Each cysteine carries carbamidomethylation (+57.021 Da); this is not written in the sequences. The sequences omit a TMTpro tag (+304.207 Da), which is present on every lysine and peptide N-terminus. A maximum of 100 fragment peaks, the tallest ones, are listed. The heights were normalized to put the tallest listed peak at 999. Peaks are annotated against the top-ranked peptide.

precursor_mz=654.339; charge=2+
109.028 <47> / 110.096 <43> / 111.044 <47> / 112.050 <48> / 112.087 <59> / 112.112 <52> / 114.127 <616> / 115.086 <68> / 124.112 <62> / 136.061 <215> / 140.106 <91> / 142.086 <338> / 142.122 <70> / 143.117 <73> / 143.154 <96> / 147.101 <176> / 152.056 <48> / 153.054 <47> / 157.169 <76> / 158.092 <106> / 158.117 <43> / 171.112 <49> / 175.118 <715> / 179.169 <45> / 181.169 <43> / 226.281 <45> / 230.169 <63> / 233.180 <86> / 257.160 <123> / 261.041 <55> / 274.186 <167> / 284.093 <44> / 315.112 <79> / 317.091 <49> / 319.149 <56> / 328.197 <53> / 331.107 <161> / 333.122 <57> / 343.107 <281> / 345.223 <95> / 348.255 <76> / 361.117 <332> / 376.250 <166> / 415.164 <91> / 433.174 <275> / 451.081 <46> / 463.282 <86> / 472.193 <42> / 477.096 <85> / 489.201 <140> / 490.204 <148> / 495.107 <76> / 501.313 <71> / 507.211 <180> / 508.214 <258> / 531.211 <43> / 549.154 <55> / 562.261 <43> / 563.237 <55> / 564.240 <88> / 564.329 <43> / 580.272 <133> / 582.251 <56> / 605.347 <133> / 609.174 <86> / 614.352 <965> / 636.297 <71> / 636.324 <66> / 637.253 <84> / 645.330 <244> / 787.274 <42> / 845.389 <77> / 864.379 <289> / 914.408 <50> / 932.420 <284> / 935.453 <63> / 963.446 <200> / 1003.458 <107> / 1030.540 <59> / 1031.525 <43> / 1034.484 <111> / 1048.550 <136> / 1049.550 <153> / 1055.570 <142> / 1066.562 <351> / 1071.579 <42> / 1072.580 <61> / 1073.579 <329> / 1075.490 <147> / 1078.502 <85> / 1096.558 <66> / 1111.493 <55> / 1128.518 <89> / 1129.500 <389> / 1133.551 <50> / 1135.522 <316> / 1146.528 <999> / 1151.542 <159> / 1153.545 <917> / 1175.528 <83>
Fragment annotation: {"112.09": "Imm-R-NH3", "158.09": "y1-NH3", "175.12": "y1", "257.16": "y2-NH3", "274.19": "y2", "328.20": "y3-NH3", "345.22": "y3", "348.26": "a1", "376.25": "b1", "463.28": "b2", "501.31": "y5", "564.33": "b3", "605.35": "prec-H3PO4^2", "645.33": "prec-H2O^2", "845.39": "y7", "864.38": "b5", "914.41": "y8-H2O", "932.42": "y8", "935.45": "a6", "963.45": "b6", "1034.48": "b7", "1133.55": "b8"}
Leading candidate: ASTY[+79.9663]GVAVR, 0.99
Mods: phosphorylation on Y4
Molecular formula: C48[13C]7H92N13[15N]2O19P
Share of listed intensity explained: 22%
Bonds covered: 8 of 8
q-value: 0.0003
Protein's organism: Homo sapiens
Precursor neutral mass: 1306.663 Da

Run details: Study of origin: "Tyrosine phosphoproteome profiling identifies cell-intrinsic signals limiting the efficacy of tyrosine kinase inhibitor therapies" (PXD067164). The analysed material came from Homo sapiens. Conditions of this sample: material: cultured cancer cells; medium: RPMI-1640 with 10% FBS; extract: phosphotyrosine peptide immunoprecipitation then Fe-NTA enrichment. Peptides were produced with trypsin as the protease. The mass spectrometer used was Orbitrap Exploris 480, with HCD as the fragmentation method.